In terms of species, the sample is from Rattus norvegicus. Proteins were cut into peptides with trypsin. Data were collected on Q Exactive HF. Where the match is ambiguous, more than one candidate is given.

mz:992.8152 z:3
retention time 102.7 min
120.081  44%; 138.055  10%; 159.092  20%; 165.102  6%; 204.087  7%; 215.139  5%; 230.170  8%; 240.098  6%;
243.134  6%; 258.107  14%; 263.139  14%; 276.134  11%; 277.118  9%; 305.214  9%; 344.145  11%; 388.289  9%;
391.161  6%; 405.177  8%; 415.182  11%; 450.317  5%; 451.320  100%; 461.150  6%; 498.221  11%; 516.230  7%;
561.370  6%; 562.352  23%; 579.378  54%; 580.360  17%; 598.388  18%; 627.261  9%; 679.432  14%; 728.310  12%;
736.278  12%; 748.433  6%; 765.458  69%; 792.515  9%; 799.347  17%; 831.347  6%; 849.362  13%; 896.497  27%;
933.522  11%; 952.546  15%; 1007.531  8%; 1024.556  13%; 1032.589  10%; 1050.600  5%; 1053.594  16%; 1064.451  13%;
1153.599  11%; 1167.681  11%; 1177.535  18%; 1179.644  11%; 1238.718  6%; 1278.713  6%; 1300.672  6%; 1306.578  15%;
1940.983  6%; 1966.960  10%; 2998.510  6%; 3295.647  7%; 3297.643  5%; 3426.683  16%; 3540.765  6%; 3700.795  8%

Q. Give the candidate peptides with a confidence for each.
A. FQDSEEITNIELADAFEQMWQK[TMTpro] - 99%

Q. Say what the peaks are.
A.
  451.320 y1
  765.458 y3
  579.378 y2
  120.081 Imm-F
  896.497 y4
  562.352 y2-NH3
  159.092 Imm-W
  1177.535 b10
  1306.578 b11
  258.107 internal EQ
  1024.556 y5
  849.362 b7
  1064.451 b9
  736.278 b6
  276.134 b2
  1153.599 y6
  305.214 tag ion
  277.118 internal FE
  1007.531 y5-NH3
  405.177 internal FEQ
  391.161 b3
  561.370 y2-H2O
  748.433 y3-NH3
  1300.672 y7
  831.347 b7-H2O
  243.134 internal EI
  240.098 internal EQ-H2O
  461.150 internal DSEE
  215.139 internal IT